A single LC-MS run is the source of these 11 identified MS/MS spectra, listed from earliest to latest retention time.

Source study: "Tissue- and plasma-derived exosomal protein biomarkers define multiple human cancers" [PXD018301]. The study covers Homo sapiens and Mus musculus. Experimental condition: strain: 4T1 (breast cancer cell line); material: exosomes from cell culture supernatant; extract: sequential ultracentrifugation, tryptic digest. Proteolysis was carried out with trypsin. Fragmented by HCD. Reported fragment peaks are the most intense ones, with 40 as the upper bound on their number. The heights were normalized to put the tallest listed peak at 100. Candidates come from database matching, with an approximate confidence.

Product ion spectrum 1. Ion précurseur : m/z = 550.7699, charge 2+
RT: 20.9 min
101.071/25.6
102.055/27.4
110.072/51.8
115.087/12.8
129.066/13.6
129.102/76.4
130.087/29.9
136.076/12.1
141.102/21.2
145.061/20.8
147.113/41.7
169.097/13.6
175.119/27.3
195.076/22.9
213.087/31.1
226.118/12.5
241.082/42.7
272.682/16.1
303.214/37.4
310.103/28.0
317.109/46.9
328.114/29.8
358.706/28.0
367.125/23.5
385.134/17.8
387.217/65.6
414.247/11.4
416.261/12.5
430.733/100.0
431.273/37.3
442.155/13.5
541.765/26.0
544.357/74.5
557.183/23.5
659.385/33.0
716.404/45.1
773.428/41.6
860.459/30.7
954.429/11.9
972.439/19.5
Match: [Gln->pyro-Glu]-QESGGDLQRK (prob. 0.99)
Modifications: cyclisation to pyroglutamate on the N-terminus | Calculated monoisotopic mass: 1099.5258 Da | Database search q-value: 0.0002 | Protein's organism: Mus musculus | Measured neutral mass: 1099.525 Da | Order taken from the database: Q1-E2
Annotated peaks:
ion	m/z
y8++	430.733
y1-H2O	129.102
y4	544.357
y7++	387.217
SGGD internal	317.109
y6	716.404
b2	241.082
y1	147.113
y7	773.428
y2	303.214
y3	431.273
y5	659.385
a2	213.087
y8	860.459
y1-NH3	130.087
b3	328.114
b3-H2O	310.103
y6++	358.706
imm. E	102.055
p-H2O++	541.765
imm. Q	101.071
b4-H2O	367.125
b6	557.183
SG internal	145.061
b4	385.134
b5	442.155
b9	954.429
y3-NH3	414.247

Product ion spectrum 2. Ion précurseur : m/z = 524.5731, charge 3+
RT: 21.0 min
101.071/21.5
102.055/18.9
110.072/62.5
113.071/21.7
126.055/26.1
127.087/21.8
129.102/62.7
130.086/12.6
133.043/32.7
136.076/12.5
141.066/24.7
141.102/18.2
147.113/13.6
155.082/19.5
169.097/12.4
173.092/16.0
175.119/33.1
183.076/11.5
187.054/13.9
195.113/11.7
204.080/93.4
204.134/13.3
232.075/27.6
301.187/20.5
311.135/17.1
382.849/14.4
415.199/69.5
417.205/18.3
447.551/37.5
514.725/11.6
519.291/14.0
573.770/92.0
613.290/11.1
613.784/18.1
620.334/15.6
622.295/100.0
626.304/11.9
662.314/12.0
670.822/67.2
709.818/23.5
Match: C[Carbamidomethyl]APPPTDC[Carbamidomethyl]EGGRVR (prob. 0.90)
Modifications: carbamidomethylation on C1 and carbamidomethylation on C8 | Calculated monoisotopic mass: 1570.6980 Da | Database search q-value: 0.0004 | Protein's organism: Mus musculus | Measured neutral mass: 1570.697 Da | Order taken from the database: C1-A2, P5-D7, C8-V13
Annotated peaks:
ion	m/z
y11++	622.295
a2	204.080
y10++	573.770
y11+++	415.199
y12++	670.822
y12+++	447.551
y1	175.119
a1	133.043
b2	232.075
imm. E	102.055
y7++	417.205
AP-CO internal	141.102
y11-NH3++	613.784
AP internal	169.097
y12-NH3++	662.314
PP internal	195.113
y11-H2O++	613.290

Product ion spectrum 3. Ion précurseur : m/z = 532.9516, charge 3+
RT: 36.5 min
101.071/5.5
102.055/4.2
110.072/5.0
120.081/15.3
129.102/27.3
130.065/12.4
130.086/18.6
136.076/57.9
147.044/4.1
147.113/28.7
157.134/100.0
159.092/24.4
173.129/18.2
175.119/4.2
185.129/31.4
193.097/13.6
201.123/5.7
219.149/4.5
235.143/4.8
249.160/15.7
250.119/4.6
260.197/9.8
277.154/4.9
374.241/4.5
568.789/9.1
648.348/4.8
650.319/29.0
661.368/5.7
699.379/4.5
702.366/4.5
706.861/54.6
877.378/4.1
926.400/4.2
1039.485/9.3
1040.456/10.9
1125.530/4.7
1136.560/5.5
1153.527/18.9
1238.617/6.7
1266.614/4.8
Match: AILYNYREAENLK (prob. 0.99)
Modifications: none | Calculated monoisotopic mass: 1595.8308 Da | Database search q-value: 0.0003 | Protein's organism: Bos taurus | Measured neutral mass: 1595.833 Da | Order taken from the database: A1-I2, N5-E10
Annotated peaks:
ion	m/z
a2	157.134
imm. Y	136.076
y11++	706.861
b2	185.129
y10++	650.319
y1	147.113
y1-H2O	129.102
y1-NH3	130.086
LY-CO internal	249.160
y2	260.197
y9++	568.789
y9	1136.560
LY internal	277.154
y3	374.241
imm. E	102.055

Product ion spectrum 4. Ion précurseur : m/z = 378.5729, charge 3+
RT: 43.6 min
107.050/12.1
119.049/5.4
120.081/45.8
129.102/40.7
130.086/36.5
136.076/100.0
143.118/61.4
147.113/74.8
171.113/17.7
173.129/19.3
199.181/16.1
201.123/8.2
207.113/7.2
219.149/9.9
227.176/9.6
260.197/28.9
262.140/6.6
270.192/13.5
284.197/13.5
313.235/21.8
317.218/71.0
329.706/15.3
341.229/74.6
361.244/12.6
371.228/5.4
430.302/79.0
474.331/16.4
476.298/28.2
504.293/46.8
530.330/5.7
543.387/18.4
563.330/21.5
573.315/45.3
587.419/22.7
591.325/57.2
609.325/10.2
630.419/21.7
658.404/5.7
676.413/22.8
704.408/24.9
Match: RIAYSLLGLK (prob. 0.99)
Modifications: none | Calculated monoisotopic mass: 1132.6968 Da | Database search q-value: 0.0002 | Measured neutral mass: 1132.697 Da | Order taken from the database: R1-I2
Annotated peaks:
ion	m/z
imm. Y	136.076
y4	430.302
y1	147.113
b3	341.229
y3	317.218
LG-CO internal	143.118
b5	591.325
b4	504.293
b5-H2O	573.315
y1-H2O	129.102
y1-NH3	130.086
y2	260.197
a4	476.298
b6	704.408
a6	676.413
a3	313.235
y6	630.419
a5	563.330
SL-CO internal	173.129
y5	543.387
LG internal	171.113
LL-CO internal	199.181
b2	270.192
LLG internal	284.197
LL internal	227.176
SL internal	201.123
SLLG internal	371.228

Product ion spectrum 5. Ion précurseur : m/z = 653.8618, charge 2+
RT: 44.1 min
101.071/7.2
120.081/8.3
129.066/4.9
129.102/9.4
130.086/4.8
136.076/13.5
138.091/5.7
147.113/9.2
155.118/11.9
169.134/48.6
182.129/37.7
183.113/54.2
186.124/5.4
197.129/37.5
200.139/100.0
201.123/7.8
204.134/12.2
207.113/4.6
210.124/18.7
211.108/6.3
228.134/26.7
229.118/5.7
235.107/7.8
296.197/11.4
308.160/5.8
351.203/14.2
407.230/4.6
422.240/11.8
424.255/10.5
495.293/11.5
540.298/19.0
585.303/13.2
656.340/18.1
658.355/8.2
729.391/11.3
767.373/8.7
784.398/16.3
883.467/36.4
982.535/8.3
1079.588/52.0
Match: QVPVVQAYAFGK (prob. 0.99)
Modifications: none | Calculated monoisotopic mass: 1305.7081 Da | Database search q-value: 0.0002 | Measured neutral mass: 1305.709 Da | Order taken from the database: Q1-V2
Annotated peaks:
ion	m/z
a2	200.139
y10	1079.588
VP-CO internal	169.134
VP internal	197.129
y8	883.467
b2	228.134
y10++	540.298
b2-H2O	210.124
y6	656.340
y7	784.398
y3	351.203
imm. Y	136.076
y5	585.303
y2	204.134
y4	422.240
PVVQA internal	495.293
VPV internal	296.197
b4	424.255
y1-H2O	129.102
y1	147.113
y7-NH3	767.373
y9	982.535
imm. F	120.081
PVVQAY internal	658.355
AY internal	235.107
a1	101.071
b2-NH3	211.108
b3-NH3	308.160
y2-H2O	186.124
y1-NH3	130.086
AY-CO internal	207.113
b4-NH3	407.230

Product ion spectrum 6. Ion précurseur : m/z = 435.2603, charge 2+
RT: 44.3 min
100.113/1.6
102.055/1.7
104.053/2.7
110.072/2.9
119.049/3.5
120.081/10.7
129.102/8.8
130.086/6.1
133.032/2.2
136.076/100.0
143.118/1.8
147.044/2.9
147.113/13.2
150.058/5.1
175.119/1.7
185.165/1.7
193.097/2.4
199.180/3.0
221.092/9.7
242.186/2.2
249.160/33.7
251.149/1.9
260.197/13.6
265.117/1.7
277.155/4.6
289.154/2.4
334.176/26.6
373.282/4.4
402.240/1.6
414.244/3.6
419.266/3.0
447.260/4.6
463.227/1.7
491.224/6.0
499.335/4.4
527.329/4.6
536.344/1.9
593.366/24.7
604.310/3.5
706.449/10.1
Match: YLGYLLK (prob. 0.99)
Modifications: none | Calculated monoisotopic mass: 868.5058 Da | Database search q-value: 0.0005 | Measured neutral mass: 868.506 Da | Order taken from the database: none
Annotated peaks:
ion	m/z
imm. Y	136.076
a2	249.160
b3	334.176
y5	593.366
y2	260.197
y1	147.113
y6	706.449
GY internal	221.092
y1-H2O	129.102
y1-NH3	130.086
LGYL internal	447.260
b2	277.155
y3	373.282
GY-CO internal	193.097
y2-H2O	242.186
y4	536.344

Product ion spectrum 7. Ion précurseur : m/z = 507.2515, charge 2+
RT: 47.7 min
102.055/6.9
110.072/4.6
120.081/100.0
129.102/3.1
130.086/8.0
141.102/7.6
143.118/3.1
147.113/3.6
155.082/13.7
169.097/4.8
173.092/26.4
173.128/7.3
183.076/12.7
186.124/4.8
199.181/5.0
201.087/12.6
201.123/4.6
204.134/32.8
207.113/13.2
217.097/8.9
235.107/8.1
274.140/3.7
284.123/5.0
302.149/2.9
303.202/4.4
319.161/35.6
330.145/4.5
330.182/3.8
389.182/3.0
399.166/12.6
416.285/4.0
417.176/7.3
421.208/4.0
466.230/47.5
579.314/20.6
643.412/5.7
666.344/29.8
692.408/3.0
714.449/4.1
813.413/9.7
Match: EAFQIYDK (prob. 0.90)
Modifications: none | Calculated monoisotopic mass: 1012.4866 Da | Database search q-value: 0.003 | Protein's organism: Homo sapiens | Measured neutral mass: 1012.488 Da | Order taken from the database: E1-A2, Q4-D7
Annotated peaks:
ion	m/z
imm. F	120.081
y5	666.344
a2	173.092
b2-H2O	183.076
b2	201.087
y6	813.413
y1-NH3	130.086
a1	102.055
b3-H2O	330.145
y1	147.113
y1-H2O	129.102

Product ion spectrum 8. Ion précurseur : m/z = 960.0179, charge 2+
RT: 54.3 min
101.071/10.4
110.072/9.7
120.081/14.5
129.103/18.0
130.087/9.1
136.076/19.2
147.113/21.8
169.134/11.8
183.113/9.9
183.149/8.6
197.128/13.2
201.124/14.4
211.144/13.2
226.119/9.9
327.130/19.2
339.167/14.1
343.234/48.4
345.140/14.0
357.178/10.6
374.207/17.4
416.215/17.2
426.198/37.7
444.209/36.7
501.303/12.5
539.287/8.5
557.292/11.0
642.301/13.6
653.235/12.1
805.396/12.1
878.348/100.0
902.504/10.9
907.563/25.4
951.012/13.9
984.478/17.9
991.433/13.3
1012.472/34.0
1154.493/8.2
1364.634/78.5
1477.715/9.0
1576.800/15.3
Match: DRC[Carbamidomethyl]PLPC[Carbamidomethyl]IPPLVGTPVK (prob. 0.90)
Modifications: carbamidomethylation on C3 and carbamidomethylation on C7 | Calculated monoisotopic mass: 1918.0169 Da | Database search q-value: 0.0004 | Protein's organism: Mus musculus | Measured neutral mass: 1918.021 Da | Order taken from the database: R2-L5, P6-I8, P9-V12, G13-T14, P15-V16
Annotated peaks:
ion	m/z
y3	343.234
b8	1012.472
y9	907.563
y1	147.113
y1-H2O	129.103
a8	984.478
b14	1576.800
p-H2O++	951.012
b5	642.301
y5	501.303
y16++	902.504
y1-NH3	130.087
Looks chimeric with: AGDTVIPLYIPQC[Carbamidomethyl]GEC[Carbamidomethyl]K, 2+, precursor 960.96. Ions: b4 345.140, b5 444.209, b6 557.292, y5 653.235, y7 878.348, y8 991.433, y9 1154.493, y11 1364.634, y12 1477.715

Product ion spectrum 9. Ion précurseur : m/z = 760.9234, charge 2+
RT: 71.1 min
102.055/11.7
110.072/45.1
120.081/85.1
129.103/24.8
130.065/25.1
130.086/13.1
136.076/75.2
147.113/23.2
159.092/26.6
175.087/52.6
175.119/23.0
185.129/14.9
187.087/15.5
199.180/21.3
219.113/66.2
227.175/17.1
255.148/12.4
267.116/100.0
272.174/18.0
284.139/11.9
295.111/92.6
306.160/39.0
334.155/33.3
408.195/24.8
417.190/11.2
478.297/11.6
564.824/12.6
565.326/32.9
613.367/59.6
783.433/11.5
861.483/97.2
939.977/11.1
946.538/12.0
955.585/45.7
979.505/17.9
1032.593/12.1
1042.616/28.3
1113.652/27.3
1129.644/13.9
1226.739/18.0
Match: YMLASPDVASILLK (prob. 0.90)
Modifications: none | Calculated monoisotopic mass: 1519.8320 Da | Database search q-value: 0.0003 | Protein's organism: Mus musculus | Measured neutral mass: 1519.832 Da | Order taken from the database: Y1-M2, P6-L13
Annotated peaks:
ion	m/z
a2	267.116
b2	295.111
imm. Y	136.076
y9	955.585
y10	1042.616
y11	1113.652
y1-H2O	129.103
b3	408.195
y1	147.113
y12	1226.739
y1-NH3	130.086
y9++	478.297

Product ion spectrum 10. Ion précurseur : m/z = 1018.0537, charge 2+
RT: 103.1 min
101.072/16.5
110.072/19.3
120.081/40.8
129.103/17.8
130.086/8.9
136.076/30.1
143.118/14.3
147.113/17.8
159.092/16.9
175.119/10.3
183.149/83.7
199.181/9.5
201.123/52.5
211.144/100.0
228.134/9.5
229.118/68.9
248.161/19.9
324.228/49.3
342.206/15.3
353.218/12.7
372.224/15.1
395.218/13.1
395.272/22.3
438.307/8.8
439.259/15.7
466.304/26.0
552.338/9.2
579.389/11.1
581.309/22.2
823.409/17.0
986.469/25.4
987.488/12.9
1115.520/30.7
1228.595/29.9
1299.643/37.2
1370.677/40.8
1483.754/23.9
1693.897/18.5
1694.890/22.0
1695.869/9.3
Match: DLIPIIAALEYNQWFTK (prob. 0.99)
Modifications: none | Calculated monoisotopic mass: 2034.0826 Da | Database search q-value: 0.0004 | Measured neutral mass: 2034.093 Da | Order taken from the database: D1-L2, N12-Q13, W14-F15
Annotated peaks:
ion	m/z
IP internal	211.144
IP-CO internal	183.149
b2	229.118
a2	201.123
LIP internal	324.228
y11	1370.677
imm. F	120.081
y10	1299.643
y8	1115.520
imm. Y	136.076
y9	1228.595
PIIAA internal	466.304
y7	986.469
y12	1483.754
y4	581.309
y14 13C	1694.890
y2	248.161
y14	1693.897
y1-H2O	129.103
y1	147.113
y6	823.409
imm. W	159.092
imm. Q	101.072
b4	439.259
b3	342.206
PIIAAL internal	579.389
b5	552.338
y1-NH3	130.086

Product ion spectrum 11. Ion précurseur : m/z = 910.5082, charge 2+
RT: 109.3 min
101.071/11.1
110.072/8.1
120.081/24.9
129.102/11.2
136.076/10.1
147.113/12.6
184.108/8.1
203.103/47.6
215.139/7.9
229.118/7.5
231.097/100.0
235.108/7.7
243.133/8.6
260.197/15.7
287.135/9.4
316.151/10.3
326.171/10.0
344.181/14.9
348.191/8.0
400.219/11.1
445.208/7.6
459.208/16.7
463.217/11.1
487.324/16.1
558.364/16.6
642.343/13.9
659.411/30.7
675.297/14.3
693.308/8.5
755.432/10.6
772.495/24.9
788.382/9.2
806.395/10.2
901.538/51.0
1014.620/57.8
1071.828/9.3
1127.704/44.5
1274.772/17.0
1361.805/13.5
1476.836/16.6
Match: TELDSFLIEITANILK (prob. 0.99)
Modifications: none | Calculated monoisotopic mass: 1818.9979 Da | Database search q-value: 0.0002 | Measured neutral mass: 1819.002 Da | Order taken from the database: T1-E2, N13-I14
Annotated peaks:
ion	m/z
b2	231.097
y9	1014.620
y8	901.538
a2	203.103
y10	1127.704
y6	659.411
imm. F	120.081
y7	772.495
y11	1274.772
b4	459.208
y5	558.364
y13	1476.836
y4	487.324
y2	260.197
b3	344.181
b6-H2O	675.297
y12	1361.805
y1	147.113
y1-H2O	129.102
LDSF internal	463.217
ITAN internal	400.219
LDS internal	316.151
b7	806.395
b3-H2O	326.171
TAN internal	287.135
b7-H2O	788.382
EL internal	243.133
b6	693.308
SFL internal	348.191
IT internal	215.139
SF internal	235.108
LD internal	229.118